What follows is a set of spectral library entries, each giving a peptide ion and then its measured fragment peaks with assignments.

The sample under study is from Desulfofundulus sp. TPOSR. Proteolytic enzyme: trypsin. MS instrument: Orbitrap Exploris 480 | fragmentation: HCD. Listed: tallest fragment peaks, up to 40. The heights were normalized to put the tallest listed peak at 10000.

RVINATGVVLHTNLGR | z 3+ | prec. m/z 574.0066
mz 697.376 abund 10000 <y6>
mz 811.477 abund 8860 <b8>
mz 560.317 abund 7793 <y5>
mz 712.412 abund 7134 <b7>
mz 910.548 abund 6591 <b9>
mz 810.462 abund 5790 <y7>
mz 110.072 abund 4641 <immonium H>
mz 349.192 abund 4290 <y6++>
mz 1023.634 abund 3695 <b10>
mz 568.003 abund 3487 <parent-H2O+++>
mz 909.534 abund 2424 <y8>
mz 347.705 abund 2019 <b7-H2O++>
mz 783.486 abund 1856 <a8>
mz 405.734 abund 1837 <y7++>
mz 340.186 abund 1733 <y6-H2O++>
mz 459.269 abund 1702 <y4>
mz 882.556 abund 1673 <a9>
mz 129.103 abund 1589
mz 995.643 abund 1448 <a10>
mz 120.081 abund 1121
mz 903.460 abund 1105
mz 455.268 abund 1096 <y8++>
mz 319.194 abund 1094 <b6-H2O++>
mz 649.320 abund 1079
mz 554.340 abund 1038 <b5>
mz 175.119 abund 1005 <y1>
mz 679.372 abund 972 <y6-H2O>
mz 136.076 abund 909
mz 396.729 abund 894 <y7-H2O++>
mz 580.849 abund 800 <b11++>
mz 762.404 abund 800
mz 473.737 abund 783
mz 246.157 abund 759
mz 564.803 abund 721
mz 786.898 abund 719
mz 680.360 abund 675
mz 655.394 abund 634 <b6>
mz 1065.625 abund 623 <y10>
mz 483.305 abund 602 <b4>
mz 147.113 abund 559
How sure: firm

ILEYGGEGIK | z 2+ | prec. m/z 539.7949
mz 852.413 abund 10000 <y8>
mz 199.181 abund 7817 <a2>
mz 723.370 abund 5488 <y7>
mz 965.498 abund 3896 <y9>
mz 227.176 abund 3552 <b2>
mz 560.306 abund 3086 <y6>
mz 834.402 abund 1915 <y8-H2O>
mz 129.103 abund 1602 <y1-H2O>
mz 147.113 abund 1440 <y1>
mz 278.154 abund 1256
mz 317.219 abund 1180 <y3>
mz 263.104 abund 1151
mz 243.135 abund 788 <internal LE>
mz 503.285 abund 700 <y5>
mz 425.221 abund 676
mz 356.219 abund 654 <b3>
mz 136.076 abund 654 <immonium Y>
mz 215.140 abund 591 <internal LE-CO>
mz 175.119 abund 522
mz 247.108 abund 468
mz 235.108 abund 465
mz 130.087 abund 460 <y1-NH3>
mz 575.210 abund 435
mz 104.053 abund 411
mz 301.115 abund 403 <internal GGEG>
mz 706.308 abund 382
mz 678.296 abund 326
mz 523.221 abund 309
mz 120.081 abund 309
mz 549.267 abund 305
mz 446.263 abund 300 <y4>
mz 244.093 abund 281 <internal GGE>
mz 102.055 abund 281 <immonium E>
mz 593.221 abund 274
mz 518.186 abund 270
mz 386.205 abund 258
mz 362.199 abund 238
mz 389.148 abund 237
mz 110.072 abund 207
mz 531.285 abund 206 <parent-NH3++>
How sure: firm

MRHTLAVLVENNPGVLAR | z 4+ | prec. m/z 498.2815
mz 612.386 abund 10000 <y6>
mz 426.320 abund 9052
mz 461.770 abund 6433 <b8++>
mz 405.228 abund 5706 <b7++>
mz 515.332 abund 5700 <y5>
mz 306.697 abund 5497 <y6++>
mz 809.447 abund 4950 <b7>
mz 588.820 abund 3455
mz 642.342 abund 3440
mz 922.530 abund 3387 <b8>
mz 253.167 abund 3190
mz 355.692 abund 3049 <b6++>
mz 346.692 abund 2830 <b6-H2O++>
mz 255.147 abund 2780
mz 359.243 abund 2615 <y3>
mz 481.277 abund 2547
mz 710.382 abund 2272 <b6>
mz 458.308 abund 2207 <y4>
mz 185.166 abund 2084 <internal VL-CO>
mz 175.119 abund 2007 <y1>
mz 511.305 abund 1870 <b9++>
mz 129.103 abund 1832
mz 400.303 abund 1820
mz 682.352 abund 1776
mz 492.259 abund 1698
mz 270.193 abund 1636
mz 391.229 abund 1355
mz 646.835 abund 1191
mz 155.083 abund 1140 <internal PG>
mz 681.851 abund 1129
mz 272.171 abund 1115
mz 213.161 abund 1086 <internal VL>
mz 320.175 abund 1053 <b5++>
mz 102.056 abund 1048 <immonium E>
mz 367.235 abund 1037 <internal PGVL>
mz 306.178 abund 998
mz 588.318 abund 994
mz 1021.599 abund 985 <b9>
mz 399.168 abund 955
mz 526.266 abund 945
How sure: firm

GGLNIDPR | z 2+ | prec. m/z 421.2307
mz 272.173 abund 10000 <y2>
mz 614.328 abund 2144 <y5>
mz 531.327 abund 1801
mz 228.135 abund 1199 <b3>
mz 110.072 abund 1163
mz 129.103 abund 1096
mz 175.120 abund 1042 <y1>
mz 630.400 abund 966
mz 239.115 abund 914
mz 416.299 abund 735
mz 513.802 abund 654
mz 500.285 abund 574 <y4>
mz 504.221 abund 573
mz 628.344 abund 533
mz 522.229 abund 516
mz 617.305 abund 511
mz 615.323 abund 496
mz 200.140 abund 439 <a3>
mz 686.423 abund 437
mz 741.430 abund 432
mz 387.201 abund 429 <y3>
mz 297.158 abund 376
mz 597.301 abund 352 <y5-NH3>
mz 743.482 abund 346
mz 410.242 abund 343
mz 342.178 abund 341 <b4>
mz 143.118 abund 327
mz 262.151 abund 304
mz 284.125 abund 302
mz 255.145 abund 279 <y2-NH3>
mz 635.318 abund 267
mz 325.151 abund 250 <b4-NH3>
mz 288.204 abund 242
mz 166.098 abund 235
mz 183.113 abund 228
mz 625.295 abund 225
mz 375.236 abund 218
mz 393.189 abund 213
mz 195.089 abund 207
mz 416.236 abund 205
How sure: firm

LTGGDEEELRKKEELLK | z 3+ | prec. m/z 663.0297
mz 886.978 abund 10000 <y15++>
mz 937.501 abund 5288 <y16++>
mz 187.144 abund 2681 <y3++>
mz 1139.660 abund 2466
mz 187.109 abund 2228
mz 215.140 abund 1669 <b2>
mz 813.923 abund 1378
mz 879.508 abund 989
mz 858.467 abund 966 <y14++>
mz 625.336 abund 903 <y16+++>
mz 1065.609 abund 880
mz 772.440 abund 828 <y12++>
mz 864.449 abund 798 <b15++>
mz 233.166 abund 767
mz 142.123 abund 761
mz 942.492 abund 715
mz 533.307 abund 709
mz 878.469 abund 698 <y15-NH3++>
mz 129.103 abund 632 <y1-H2O>
mz 822.928 abund 489
mz 757.382 abund 481
mz 928.495 abund 447 <y16-H2O++>
mz 152.108 abund 419
mz 877.976 abund 415 <y15-H2O++>
mz 440.258 abund 378
mz 147.113 abund 359 <y1>
mz 657.026 abund 348 <parent-H2O+++>
mz 829.954 abund 340 <y13++>
mz 169.134 abund 333
mz 591.654 abund 307 <y15+++>
mz 1011.568 abund 289
mz 261.161 abund 286
mz 1028.599 abund 278
mz 878.956 abund 269
mz 125.107 abund 260
mz 807.909 abund 258 <b14++>
mz 260.198 abund 257 <y2>
mz 707.916 abund 237 <y11++>
mz 618.861 abund 229
mz 197.129 abund 228 <b2-H2O>
How sure: firm